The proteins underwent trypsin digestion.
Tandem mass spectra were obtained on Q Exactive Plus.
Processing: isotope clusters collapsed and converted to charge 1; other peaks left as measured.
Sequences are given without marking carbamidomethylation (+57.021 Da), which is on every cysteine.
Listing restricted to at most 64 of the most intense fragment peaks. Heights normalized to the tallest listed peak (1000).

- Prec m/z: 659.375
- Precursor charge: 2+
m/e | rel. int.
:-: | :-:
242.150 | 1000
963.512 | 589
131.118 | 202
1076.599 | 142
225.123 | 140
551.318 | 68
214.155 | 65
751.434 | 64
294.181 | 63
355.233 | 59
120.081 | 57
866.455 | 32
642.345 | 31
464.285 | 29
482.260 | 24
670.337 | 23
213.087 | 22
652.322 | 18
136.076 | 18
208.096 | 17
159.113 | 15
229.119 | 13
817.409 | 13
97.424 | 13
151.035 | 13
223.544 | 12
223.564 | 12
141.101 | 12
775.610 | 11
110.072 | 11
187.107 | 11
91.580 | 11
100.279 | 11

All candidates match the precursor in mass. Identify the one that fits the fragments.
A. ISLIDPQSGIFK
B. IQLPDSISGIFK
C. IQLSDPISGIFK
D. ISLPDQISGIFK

B = IQLPDSISGIFK.

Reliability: 99%
Fragment assignments:
294.181  y2 +FK
464.285  y4 +GI
551.318  y5 +S
751.434  y7 +SI
866.455  y8 +D
963.512  y9 +P
482.260  y9 2+
1076.599  y10 +L
242.150  b2 +IQ
355.233  b3 +L
225.123  b2-NH3
214.155  a2
213.087  int. PD
120.081  F immonium